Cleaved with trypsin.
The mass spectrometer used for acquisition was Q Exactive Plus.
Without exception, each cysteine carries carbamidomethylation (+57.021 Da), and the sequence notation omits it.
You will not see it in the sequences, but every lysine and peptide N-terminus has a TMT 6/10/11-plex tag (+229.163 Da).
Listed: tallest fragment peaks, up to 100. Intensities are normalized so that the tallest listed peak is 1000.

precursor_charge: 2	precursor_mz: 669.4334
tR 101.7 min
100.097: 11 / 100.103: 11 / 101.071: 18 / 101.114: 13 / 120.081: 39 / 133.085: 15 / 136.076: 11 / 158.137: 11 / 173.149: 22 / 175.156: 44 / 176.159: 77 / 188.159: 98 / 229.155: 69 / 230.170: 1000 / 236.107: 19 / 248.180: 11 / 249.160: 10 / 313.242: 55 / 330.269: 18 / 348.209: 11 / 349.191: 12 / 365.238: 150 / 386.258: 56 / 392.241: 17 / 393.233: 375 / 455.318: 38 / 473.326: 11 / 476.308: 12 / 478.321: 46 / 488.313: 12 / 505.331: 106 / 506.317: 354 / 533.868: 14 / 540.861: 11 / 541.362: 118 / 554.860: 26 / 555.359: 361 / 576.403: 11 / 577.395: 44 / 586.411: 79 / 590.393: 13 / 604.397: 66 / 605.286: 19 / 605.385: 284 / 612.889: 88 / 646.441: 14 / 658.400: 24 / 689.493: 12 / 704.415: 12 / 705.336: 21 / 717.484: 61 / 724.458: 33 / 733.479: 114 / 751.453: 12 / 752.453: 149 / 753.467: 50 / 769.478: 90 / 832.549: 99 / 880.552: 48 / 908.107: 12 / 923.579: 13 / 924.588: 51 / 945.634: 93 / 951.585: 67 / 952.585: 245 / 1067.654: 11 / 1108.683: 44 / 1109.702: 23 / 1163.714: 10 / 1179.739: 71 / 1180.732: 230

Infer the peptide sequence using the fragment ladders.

Precursor neutral mass is 1336.852 Da (m/z 669.4334, charge state 2+).

y series read C-terminus first; origin at water plus a proton (19.018):
y2 229.155: +210.137 = possibly L/I + P
y3 586.411: +357.256 = K(+229.16)
y4 733.479: +147.068 = F
y5 832.549: +99.070 = V
y6 945.634: +113.085 = L/I
From the last y ion to the whole peptide (MH+): 392.23 = Y with the terminal +229.16

b-ion series, N-terminus onward, starting at 1.007 (a proton):
b1 393.233: +392.226 = Y with the terminal +229.16
b2 506.317: +113.084 = L/I
b3 605.385: +99.068 = V
b4 752.453: +147.068 = F
b5 1109.702: +357.249 = K(+229.16)
Remainder from the last b ion to MH+ minus water: 210.15 = possibly L/I + P

Sequence with mass gaps: YLVFK{210.137}. Mass does not tell L from I, so L stands for either.

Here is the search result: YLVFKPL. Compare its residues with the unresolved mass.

PL weighs 210.137, for the gap of 210.137.
The whole peptide comes to 1336.852 Da, against 1336.852 measured.

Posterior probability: 0.95
Assignments:
120.081: immonium F
136.076: immonium Y
229.155: y2+
230.170: cleaved tag
365.238: a1+
393.233: b1+
455.318: internal KP
478.321: a2+
505.331: internal FK
506.317: b2+
555.359: b5++
577.395: a3+
586.411: y3+
604.397: internal VFK
605.385: b3+
717.484: internal LVFK
724.458: a4+
733.479: y4+
752.453: b4+
832.549: y5+
945.634: y6+
1109.702: b5+